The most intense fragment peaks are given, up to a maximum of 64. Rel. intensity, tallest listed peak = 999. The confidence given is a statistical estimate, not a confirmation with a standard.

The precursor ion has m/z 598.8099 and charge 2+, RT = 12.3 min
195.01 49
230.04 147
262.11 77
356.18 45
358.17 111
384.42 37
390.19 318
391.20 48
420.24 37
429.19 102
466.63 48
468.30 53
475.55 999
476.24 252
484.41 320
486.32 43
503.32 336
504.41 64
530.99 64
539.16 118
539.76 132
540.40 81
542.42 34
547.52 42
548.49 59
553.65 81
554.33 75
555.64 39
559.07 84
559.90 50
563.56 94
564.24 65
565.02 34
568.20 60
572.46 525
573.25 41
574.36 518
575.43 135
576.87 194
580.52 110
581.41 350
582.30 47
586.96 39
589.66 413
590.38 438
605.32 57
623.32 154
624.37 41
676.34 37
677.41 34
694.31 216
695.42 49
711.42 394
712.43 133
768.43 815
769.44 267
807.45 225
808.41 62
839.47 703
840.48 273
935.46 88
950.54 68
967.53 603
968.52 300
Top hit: TQQAGHAIQSR [firm]
Chemical formula: C48H81N19O17; Calculated mass: 1195.6058 Da; Precursor mass error: -0.4 ppm; Matched intensity: 63%; Order not shown by the fragments: S10-R11
Fragment assignments:
195.01 49 ?
230.04 147 b2
262.11 77 y2
356.18 45 y6++
358.17 111 b3
384.42 37 ?
390.19 318 y3
391.20 48 y3 M+1
420.24 37 y8++
429.19 102 b4
466.63 48 ?
468.30 53 ?
475.55 999 ?
476.24 252 ?
484.41 320 y9++
486.32 43 ?
503.32 336 y4
504.41 64 y4 M+1
530.99 64 ?
539.16 118 ?
539.76 132 ?
540.40 81 ?
542.42 34 ?
547.52 42 ?
548.49 59 y10++
553.65 81 ?
554.33 75 ?
555.64 39 ?
559.07 84 ?
559.90 50 ?
563.56 94 ?
564.24 65 ?
565.02 34 ?
568.20 60 ?
572.46 525 ?
573.25 41 ?
574.36 518 y5
575.43 135 y5 M+1
576.87 194 ?
580.52 110 ?
581.41 350 ?
582.30 47 ?
586.96 39 ?
589.66 413 parent-H2O++
590.38 438 ?
605.32 57 b6-H2O
623.32 154 b6
624.37 41 b6 M+1
676.34 37 b7-H2O
677.41 34 ?
694.31 216 b7
695.42 49 b7 M+1
711.42 394 y6
712.43 133 y6 M+1
768.43 815 y7
769.44 267 y7 M+1
807.45 225 b8
808.41 62 b8 M+1
839.47 703 y8
840.48 273 y8 M+1
935.46 88 b9
950.54 68 y9-NH3
967.53 603 y9
968.52 300 y9 M+1

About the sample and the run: Proteins were proteolysed with trypsin. These are CID spectra acquired on LTQ Orbitrap Velos. Low-resolution MS/MS; allow 0.5 m/z on fragment masses.